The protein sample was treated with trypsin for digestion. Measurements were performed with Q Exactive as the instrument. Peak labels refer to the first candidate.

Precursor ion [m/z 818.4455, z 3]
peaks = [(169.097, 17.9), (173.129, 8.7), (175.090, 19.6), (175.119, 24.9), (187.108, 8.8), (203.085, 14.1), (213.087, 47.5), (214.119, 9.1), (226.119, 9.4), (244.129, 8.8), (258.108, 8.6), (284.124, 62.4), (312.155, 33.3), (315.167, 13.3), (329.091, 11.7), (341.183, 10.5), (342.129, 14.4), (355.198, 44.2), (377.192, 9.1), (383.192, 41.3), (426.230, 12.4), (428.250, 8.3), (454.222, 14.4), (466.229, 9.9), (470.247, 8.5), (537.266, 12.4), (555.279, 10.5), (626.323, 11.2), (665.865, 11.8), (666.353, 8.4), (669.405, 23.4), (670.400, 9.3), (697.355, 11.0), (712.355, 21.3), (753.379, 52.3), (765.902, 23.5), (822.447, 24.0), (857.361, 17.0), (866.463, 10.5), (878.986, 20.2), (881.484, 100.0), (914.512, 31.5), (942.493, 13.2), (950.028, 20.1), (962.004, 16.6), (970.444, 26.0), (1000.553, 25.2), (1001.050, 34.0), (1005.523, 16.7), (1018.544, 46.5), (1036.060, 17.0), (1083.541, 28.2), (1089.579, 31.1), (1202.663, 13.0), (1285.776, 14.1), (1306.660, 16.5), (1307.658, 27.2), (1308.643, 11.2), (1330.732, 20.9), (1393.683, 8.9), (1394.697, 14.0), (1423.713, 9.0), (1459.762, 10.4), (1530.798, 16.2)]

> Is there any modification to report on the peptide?
The answer is no.

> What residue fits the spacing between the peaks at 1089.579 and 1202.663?
A residue mass of 113.084, that of leucine or isoleucine (L/I), matches the observed gap of 113.084.

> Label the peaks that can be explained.
175.119 [y1 +R], 669.405 [y6], 881.484 [y8 +PD], 1018.544 [y9 +H], 1089.579 [y10 +A], 1202.663 [y11 +L], 1330.732 [y13 +GA], 665.865 [y13++], 1459.762 [y14 +E], 1530.798 [y15 +A], 765.902 [y15++], 822.447 [y16++ +L], 878.986 [y17++ +L], 914.512 [y18++ +A], 950.028 [y19++ +A], 1000.553 [y20++ +T], 1036.060 [y21++ +A], 169.097 [b2 +AP], 284.124 [b3 +D], 383.192 [b4 +V], 454.222 [b5 +A], 555.279 [b6 +T], 626.323 [b7 +A], 697.355 [b8 +A], 537.266 [b6-H2O], 355.198 [a4], 213.087 [internal PD], 226.119 [internal ATA-H2O], 244.129 [internal ATA], 258.108 [internal AEG], 312.155 [internal PDV], 315.167 [internal ATAA], 1001.050 [y20++ M+1]

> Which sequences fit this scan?
APDVATAALLAEGALAHPDNPVLAR - very high
Likely co-fragmented peptide: AMTDVGAELGLSPEDVLPWGTHR, 3+, precursor 817.74. Ions: 203.085 [b2], 470.247 [y4], 753.379 [y6], 866.463 [y7], 1306.660 [y11], 1393.683 [y12]